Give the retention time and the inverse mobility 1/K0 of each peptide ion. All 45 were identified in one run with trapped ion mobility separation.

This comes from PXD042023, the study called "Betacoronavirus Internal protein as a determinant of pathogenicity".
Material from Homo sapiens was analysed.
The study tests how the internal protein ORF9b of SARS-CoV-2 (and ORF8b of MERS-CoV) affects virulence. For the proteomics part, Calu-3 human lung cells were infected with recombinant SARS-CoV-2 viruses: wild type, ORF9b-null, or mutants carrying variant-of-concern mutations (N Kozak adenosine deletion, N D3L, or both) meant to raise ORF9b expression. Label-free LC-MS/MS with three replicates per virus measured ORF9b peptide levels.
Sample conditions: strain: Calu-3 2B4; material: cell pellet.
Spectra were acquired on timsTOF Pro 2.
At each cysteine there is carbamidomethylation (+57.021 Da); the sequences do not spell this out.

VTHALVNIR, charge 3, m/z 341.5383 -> 1/K0 0.706, RT 17.7 min
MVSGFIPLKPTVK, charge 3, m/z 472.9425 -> 1/K0 0.851, RT 35.8 min
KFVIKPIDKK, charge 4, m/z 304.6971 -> 1/K0 0.705, RT 12.1 min
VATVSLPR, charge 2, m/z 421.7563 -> 1/K0 0.774, RT 23.2 min
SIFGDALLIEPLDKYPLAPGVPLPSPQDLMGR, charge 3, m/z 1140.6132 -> 1/K0 1.116, RT 56.4 min
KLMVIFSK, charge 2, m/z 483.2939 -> 1/K0 0.843, RT 27.9 min
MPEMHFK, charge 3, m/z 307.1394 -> 1/K0 0.678, RT 20.1 min
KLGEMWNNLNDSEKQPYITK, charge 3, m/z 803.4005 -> 1/K0 1.005, RT 32.8 min
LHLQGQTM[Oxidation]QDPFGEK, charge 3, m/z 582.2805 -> 1/K0 0.810, RT 25.1 min
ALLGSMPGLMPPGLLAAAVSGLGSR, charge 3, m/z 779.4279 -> 1/K0 1.060, RT 57.2 min
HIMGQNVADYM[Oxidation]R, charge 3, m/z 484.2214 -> 1/K0 0.810, RT 19.7 min
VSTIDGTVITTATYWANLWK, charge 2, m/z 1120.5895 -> 1/K0 1.264, RT 56.0 min
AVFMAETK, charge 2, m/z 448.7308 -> 1/K0 0.788, RT 19.8 min
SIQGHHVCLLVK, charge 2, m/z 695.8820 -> 1/K0 1.016, RT 18.7 min
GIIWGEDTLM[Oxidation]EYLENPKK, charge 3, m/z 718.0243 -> 1/K0 0.959, RT 46.4 min
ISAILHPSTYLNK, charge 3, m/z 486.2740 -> 1/K0 0.836, RT 30.8 min
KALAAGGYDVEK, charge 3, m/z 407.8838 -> 1/K0 0.757, RT 15.8 min
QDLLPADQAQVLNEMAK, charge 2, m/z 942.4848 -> 1/K0 1.161, RT 43.1 min
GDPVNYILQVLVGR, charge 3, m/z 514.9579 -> 1/K0 0.803, RT 57.2 min
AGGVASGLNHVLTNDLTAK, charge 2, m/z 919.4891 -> 1/K0 1.184, RT 35.9 min
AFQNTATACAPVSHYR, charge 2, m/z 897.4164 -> 1/K0 1.151, RT 21.1 min
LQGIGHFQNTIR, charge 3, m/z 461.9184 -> 1/K0 0.821, RT 25.7 min
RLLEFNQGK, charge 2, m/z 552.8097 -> 1/K0 0.863, RT 19.7 min
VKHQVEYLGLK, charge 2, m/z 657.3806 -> 1/K0 0.963, RT 17.4 min
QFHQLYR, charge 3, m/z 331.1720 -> 1/K0 0.709, RT 13.2 min
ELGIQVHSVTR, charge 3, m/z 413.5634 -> 1/K0 0.794, RT 23.2 min
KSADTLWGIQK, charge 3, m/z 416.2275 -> 1/K0 0.733, RT 24.5 min
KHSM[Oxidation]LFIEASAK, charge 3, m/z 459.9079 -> 1/K0 0.812, RT 15.9 min
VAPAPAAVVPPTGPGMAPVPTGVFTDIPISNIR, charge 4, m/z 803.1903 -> 1/K0 1.091, RT 52.7 min
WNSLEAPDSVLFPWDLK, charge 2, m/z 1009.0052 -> 1/K0 1.172, RT 53.4 min
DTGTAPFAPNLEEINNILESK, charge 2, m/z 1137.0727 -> 1/K0 1.255, RT 53.1 min
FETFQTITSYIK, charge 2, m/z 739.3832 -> 1/K0 1.031, RT 44.6 min
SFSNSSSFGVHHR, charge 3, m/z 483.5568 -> 1/K0 0.769, RT 12.6 min
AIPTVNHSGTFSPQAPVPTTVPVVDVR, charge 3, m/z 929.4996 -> 1/K0 1.043, RT 41.8 min
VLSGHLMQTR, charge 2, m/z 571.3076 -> 1/K0 0.917, RT 16.8 min
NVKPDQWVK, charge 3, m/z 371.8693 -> 1/K0 0.739, RT 17.5 min
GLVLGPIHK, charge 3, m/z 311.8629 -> 1/K0 0.687, RT 24.5 min
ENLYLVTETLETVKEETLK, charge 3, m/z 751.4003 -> 1/K0 0.985, RT 50.3 min
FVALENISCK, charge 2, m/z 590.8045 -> 1/K0 0.913, RT 31.8 min
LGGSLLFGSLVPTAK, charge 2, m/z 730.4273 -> 1/K0 1.075, RT 48.1 min
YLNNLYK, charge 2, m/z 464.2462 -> 1/K0 0.845, RT 23.1 min
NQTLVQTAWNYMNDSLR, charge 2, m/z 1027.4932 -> 1/K0 1.200, RT 50.9 min
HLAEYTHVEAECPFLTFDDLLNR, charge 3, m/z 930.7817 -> 1/K0 1.054, RT 47.7 min
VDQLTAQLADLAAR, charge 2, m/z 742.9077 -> 1/K0 1.043, RT 42.9 min
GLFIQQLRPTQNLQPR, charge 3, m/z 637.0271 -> 1/K0 0.892, RT 37.6 min